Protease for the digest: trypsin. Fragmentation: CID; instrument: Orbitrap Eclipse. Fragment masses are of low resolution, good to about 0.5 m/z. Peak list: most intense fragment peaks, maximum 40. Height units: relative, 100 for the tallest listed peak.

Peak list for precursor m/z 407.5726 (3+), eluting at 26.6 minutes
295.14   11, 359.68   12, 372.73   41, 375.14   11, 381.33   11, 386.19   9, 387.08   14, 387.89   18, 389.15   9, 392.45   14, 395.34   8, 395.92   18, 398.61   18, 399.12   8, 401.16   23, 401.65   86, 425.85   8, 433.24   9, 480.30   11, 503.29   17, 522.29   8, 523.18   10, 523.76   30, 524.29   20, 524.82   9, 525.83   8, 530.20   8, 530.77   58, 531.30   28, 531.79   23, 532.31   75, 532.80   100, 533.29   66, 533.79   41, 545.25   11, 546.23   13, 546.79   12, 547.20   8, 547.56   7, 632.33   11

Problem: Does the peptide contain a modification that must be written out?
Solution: Yes. Reportable: a TMTpro tag on the N-terminus.

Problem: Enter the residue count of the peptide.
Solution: 7 residues in total.

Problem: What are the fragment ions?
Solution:
- y3, 375.14
- y4, 503.29
- y5, 632.33
- b1, 433.24
- b5^2+, 480.30
- b6^2+, 523.76
- precursor-H2O^3+, 401.65

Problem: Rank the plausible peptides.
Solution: [TMTpro]-QREQLSR
Estimated confidence: confident, 99%

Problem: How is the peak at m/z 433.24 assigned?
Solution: The ion b1 accounts for m/z 433.24: the first residue (Q), charge 1+.